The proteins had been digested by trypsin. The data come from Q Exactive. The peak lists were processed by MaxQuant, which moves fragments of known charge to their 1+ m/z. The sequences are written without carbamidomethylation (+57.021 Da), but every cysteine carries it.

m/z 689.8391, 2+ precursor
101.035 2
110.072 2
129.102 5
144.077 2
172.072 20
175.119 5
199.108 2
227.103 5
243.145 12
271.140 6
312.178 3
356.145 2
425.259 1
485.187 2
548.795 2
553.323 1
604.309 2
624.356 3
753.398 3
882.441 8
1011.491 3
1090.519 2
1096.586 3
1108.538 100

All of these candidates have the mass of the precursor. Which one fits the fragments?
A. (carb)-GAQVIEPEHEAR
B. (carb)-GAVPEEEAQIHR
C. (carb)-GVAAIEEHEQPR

The answer is (carb)-GAVPEEEAQIHR, option B. Matching the b and y ions to the spectrum gives 4 for A, 13 for B and 4 for C.

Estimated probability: 85%
Ion assignments: 101.035 [b1+], 110.072 [immonium H], 144.077 [a2+], 172.072 [b2+], 175.119 [y1+], 199.108 [PE-CO internal], 227.103 [PE internal], 243.145 [a3+], 271.140 [b3+], 312.178 [y2+], 356.145 [PEE internal], 425.259 [y3+], 485.187 [PEEE internal], 553.323 [y4+], 604.309 [y10++], 624.356 [y5+], 753.398 [y6+], 882.441 [y7+], 1011.491 [y8+], 1090.519 [y9-H2O+], 1108.538 [y9+]